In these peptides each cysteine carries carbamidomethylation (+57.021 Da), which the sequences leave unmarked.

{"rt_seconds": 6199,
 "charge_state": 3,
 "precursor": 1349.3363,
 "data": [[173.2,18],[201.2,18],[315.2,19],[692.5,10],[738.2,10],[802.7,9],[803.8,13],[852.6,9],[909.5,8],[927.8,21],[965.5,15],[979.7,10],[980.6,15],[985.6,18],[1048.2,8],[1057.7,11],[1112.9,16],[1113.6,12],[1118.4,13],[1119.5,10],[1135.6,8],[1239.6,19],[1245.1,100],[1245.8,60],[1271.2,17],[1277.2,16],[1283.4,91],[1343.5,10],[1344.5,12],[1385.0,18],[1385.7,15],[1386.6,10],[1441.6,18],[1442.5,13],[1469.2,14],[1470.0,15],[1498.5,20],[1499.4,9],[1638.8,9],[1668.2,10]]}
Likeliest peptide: TVNPSGGTGPAIILGSFQQQNYLVEYDLENDRFGFAK
P(correct): 0.60
Other candidates: other [0.40]
Measured neutral mass: 4044.987 Da
Fragment assignments: {"173.2": "a2", "201.2": "b2", "315.2": "b3", "738.2": "y12(2+)", "802.7": "y13(2+)", "1245.1": "y34(3+)", "1343.5": "parent-18(3+)", "1385.0": "y23(2+)", "1441.6": "y24(2+)", "1638.8": "y28(2+)"}

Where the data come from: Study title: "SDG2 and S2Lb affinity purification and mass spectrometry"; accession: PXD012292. In terms of species, the sample is from Arabidopsis thaliana. Sample details: material: seedlings; time: 10 days old. The digest was prepared with trypsin. Spectra were acquired on Orbitrap Fusion. Fragment tolerance: 0.5 m/z.